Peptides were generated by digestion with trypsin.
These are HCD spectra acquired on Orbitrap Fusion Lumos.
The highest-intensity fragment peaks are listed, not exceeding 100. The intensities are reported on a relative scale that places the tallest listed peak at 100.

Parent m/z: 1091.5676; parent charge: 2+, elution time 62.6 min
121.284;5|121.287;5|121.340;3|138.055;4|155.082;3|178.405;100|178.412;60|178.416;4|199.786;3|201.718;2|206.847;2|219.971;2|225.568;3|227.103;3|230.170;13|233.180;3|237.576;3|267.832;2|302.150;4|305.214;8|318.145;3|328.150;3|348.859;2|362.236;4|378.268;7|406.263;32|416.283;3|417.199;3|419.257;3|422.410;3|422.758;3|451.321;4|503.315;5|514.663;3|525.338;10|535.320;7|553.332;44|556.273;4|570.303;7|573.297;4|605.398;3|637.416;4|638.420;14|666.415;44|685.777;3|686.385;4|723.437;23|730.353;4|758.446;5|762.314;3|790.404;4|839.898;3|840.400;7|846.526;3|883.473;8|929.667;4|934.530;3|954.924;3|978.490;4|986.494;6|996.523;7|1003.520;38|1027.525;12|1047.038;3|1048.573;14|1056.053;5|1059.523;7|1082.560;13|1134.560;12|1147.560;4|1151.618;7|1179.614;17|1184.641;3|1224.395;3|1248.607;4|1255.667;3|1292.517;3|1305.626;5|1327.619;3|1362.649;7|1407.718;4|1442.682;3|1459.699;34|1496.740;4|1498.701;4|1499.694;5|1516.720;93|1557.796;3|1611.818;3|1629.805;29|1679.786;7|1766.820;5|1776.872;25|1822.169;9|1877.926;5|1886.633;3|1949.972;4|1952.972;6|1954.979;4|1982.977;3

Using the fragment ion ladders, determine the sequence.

Taking the precursor at m/z 1091.5676 with its charge of 2+, we get a neutral mass of 2181.121 Da.

In the y series, reading runs from the C-terminus and begins at water plus a proton (19.018):
y ion 417.199: +398.181 = a stretch of undetermined residues
y ion 573.297: +156.098 = R
y ion 686.385: +113.088 = L/I
y ion 1003.520: +317.135 = a gap consistent with M + W
y ion 1134.560: +131.040 = M
y ion 1248.607: +114.047 = N
y ion 1305.626: +57.019 = G
y ion 1362.649: +57.023 = G
y ion 1459.699: +97.050 = P
y ion 1516.720: +57.021 = G
y ion 1629.805: +113.085 = L/I
y ion 1776.872: +147.067 = F
How far from the last y ion to MH+? 405.26 = T with the terminal +304.21

b series | from N-terminus | start H+ (1.007):
b1 406.263: +405.256 = T with the terminal +304.21
b2 553.332: +147.069 = F
b3 666.415: +113.083 = L/I
b4 723.437: +57.022 = G
b ion 934.530: +211.093 = a gap consistent with N + P
b ion 1048.573: +114.043 = N
b ion 1179.614: +131.041 = M
b ion 1496.740: +317.126 = a gap consistent with M + W

Sequence with mass gaps: (+304.21)-TFLGPGGNM[317.126 Da]LR[398.181 Da]. Read L as L or I.

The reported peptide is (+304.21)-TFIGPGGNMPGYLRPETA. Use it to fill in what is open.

- PGY: calculated 317.138, observed 317.126
- PETA: calculated 398.180, observed 398.181
Calculated mass 2181.121 Da; observed 2181.121 Da.

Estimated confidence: high
Peaks accounted for:
1516.720	y15
553.332	b2
666.415	b3
1003.520	y9
1459.699	y14
406.263	b1
1629.805	y16
1776.872	y17
723.437	b4
1179.614	b9
638.420	a3
1048.573	b8
1082.560	precursor-H2O^2
1134.560	y10
525.338	a2
305.214	intact tag
883.473	b14^2
1362.649	y13
996.523	b16^2
1151.618	a9
535.320	b2-H2O
378.268	a1
986.494	y9-NH3
1499.694	y15-NH3
1305.626	y12
556.273	y5-NH3
573.297	y5
1248.607	y11
686.385	y6
1498.701	y15-H2O
730.353	y14^2
1496.740	b12
328.150	int(PET)
227.103	int(PE)
1047.038	b17^2
417.199	y4
1442.682	y14-NH3
318.145	int(PGY)
934.530	b7
155.082	int(GP)